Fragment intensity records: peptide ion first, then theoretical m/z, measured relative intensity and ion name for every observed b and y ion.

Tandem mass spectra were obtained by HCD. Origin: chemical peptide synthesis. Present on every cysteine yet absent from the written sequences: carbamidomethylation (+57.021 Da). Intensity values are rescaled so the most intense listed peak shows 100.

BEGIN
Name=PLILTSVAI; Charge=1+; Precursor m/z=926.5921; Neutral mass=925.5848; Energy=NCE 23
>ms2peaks
m/z 211.144 (I 9)(b2) m/z 324.228 (I 30)(b3) m/z 437.312 (I 38)(b4) m/z 490.287 (I 6)(y5) m/z 538.360 (I 53)(b5) m/z 603.371 (I 15)(y6) m/z 625.392 (I 47)(b6) m/z 716.455 (I 4)(y7) m/z 724.460 (I 87)(b7) m/z 795.497 (I 100)(b8)
END

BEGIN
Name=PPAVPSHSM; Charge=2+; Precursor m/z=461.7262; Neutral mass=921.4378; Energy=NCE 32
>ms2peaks
m/z 150.058 (I 12)(y1) m/z 195.113 (I 6)(b2) m/z 237.090 (I 26)(y2) m/z 266.150 (I 9)(b3) m/z 343.685 (I 19)(b7^2+) m/z 365.218 (I 25)(b4) m/z 374.149 (I 21)(y3) m/z 387.201 (I 15)(b8^2+) m/z 413.200 (I 33)(y8^2+) m/z 461.181 (I 8)(y4)
m/z 549.303 (I 39)(b6) m/z 558.234 (I 100)(y5) m/z 657.302 (I 24)(y6) m/z 686.362 (I 7)(b7) m/z 728.340 (I 15)(y7) m/z 825.392 (I 28)(y8)
END

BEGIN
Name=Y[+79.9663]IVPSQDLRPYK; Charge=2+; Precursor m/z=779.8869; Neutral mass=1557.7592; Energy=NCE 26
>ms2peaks
m/z 147.113 (I 2)(y1) m/z 357.121 (I 28)(b2) m/z 407.229 (I 8)(y3) m/z 456.189 (I 11)(b3) m/z 552.296 (I 100)(y9^2+) m/z 563.330 (I 3)(y4) m/z 601.830 (I 27)(y10^2+) m/z 676.414 (I 6)(y5) m/z 791.441 (I 3)(y6) m/z 883.360 (I 1)(b7)
m/z 919.500 (I 1)(y7) m/z 1006.532 (I 3)(y8) m/z 1103.584 (I 52)(y9) m/z 1152.545 (I 6)(b9) m/z 1202.653 (I 2)(y10) m/z 1412.661 (I 1)(b11)
END

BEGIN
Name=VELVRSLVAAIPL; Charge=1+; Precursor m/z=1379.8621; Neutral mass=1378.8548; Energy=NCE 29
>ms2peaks
m/z 597.372 (I 13)(b5) m/z 684.404 (I 7)(b6) m/z 797.488 (I 4)(b7) m/z 896.556 (I 6)(b8) m/z 967.594 (I 7)(b9) m/z 1038.631 (I 21)(b10) m/z 1151.715 (I 100)(b11)
END

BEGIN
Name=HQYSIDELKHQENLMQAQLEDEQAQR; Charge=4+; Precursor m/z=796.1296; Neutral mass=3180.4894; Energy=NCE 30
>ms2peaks
m/z 175.119 (I 26)(y1) m/z 266.125 (I 26)(b2) m/z 303.178 (I 13)(y2) m/z 374.215 (I 18)(y3) m/z 429.188 (I 5)(b3) m/z 502.273 (I 19)(y4) m/z 516.220 (I 3)(b4) m/z 579.285 (I 12)(b14^3+) m/z 622.965 (I 3)(b15^3+) m/z 629.304 (I 10)(b5)
m/z 631.316 (I 27)(y5) m/z 665.651 (I 21)(b16^3+) m/z 689.330 (I 18)(b17^3+) m/z 689.989 (I 4)(y17^3+) m/z 690.339 (I 13)(b11^2+) m/z 732.016 (I 12)(b18^3+) m/z 732.687 (I 12)(y18^3+) m/z 744.331 (I 16)(b6) m/z 746.343 (I 64)(y6) m/z 754.860 (I 4)(b12^2+)
m/z 770.382 (I 5)(y19^3+) m/z 811.882 (I 14)(b13^2+) m/z 813.396 (I 10)(y20^3+) m/z 868.424 (I 29)(b14^2+) m/z 873.374 (I 13)(b7) m/z 875.385 (I 100)(y7) m/z 933.944 (I 29)(b15^2+) m/z 986.458 (I 12)(b8) m/z 988.469 (I 72)(y8) m/z 997.973 (I 24)(b16^2+)
m/z 1033.492 (I 21)(b17^2+) m/z 1034.479 (I 13)(y17^2+) m/z 1097.521 (I 16)(b18^2+) m/z 1098.527 (I 13)(y18^2+) m/z 1116.528 (I 22)(y9) m/z 1187.565 (I 20)(y10)
END

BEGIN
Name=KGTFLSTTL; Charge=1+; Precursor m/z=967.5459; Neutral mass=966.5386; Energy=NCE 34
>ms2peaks
m/z 186.124 (I 19)(b2) m/z 233.150 (I 8)(y2) m/z 287.171 (I 33)(b3) m/z 434.240 (I 45)(b4) m/z 534.313 (I 7)(y5) m/z 547.324 (I 100)(b5) m/z 634.356 (I 59)(b6) m/z 735.404 (I 50)(b7) m/z 782.429 (I 9)(y7) m/z 836.451 (I 40)(b8)
END

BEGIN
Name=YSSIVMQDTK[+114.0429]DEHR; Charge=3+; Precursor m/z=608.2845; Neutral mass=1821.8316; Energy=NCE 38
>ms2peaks
m/z 175.119 (I 62)(y1) m/z 251.103 (I 24)(b2) m/z 312.178 (I 70)(y2) m/z 441.220 (I 59)(y3) m/z 450.220 (I 11)(y6^2+) m/z 507.734 (I 10)(y7^2+) m/z 556.247 (I 49)(y4) m/z 571.763 (I 8)(y8^2+) m/z 637.283 (I 30)(y9^2+) m/z 686.817 (I 13)(y10^2+)
m/z 798.385 (I 31)(y5) m/z 899.433 (I 68)(y6) m/z 1014.460 (I 100)(y7) m/z 1142.518 (I 69)(y8) m/z 1273.559 (I 79)(y9) m/z 1372.627 (I 26)(y10)
END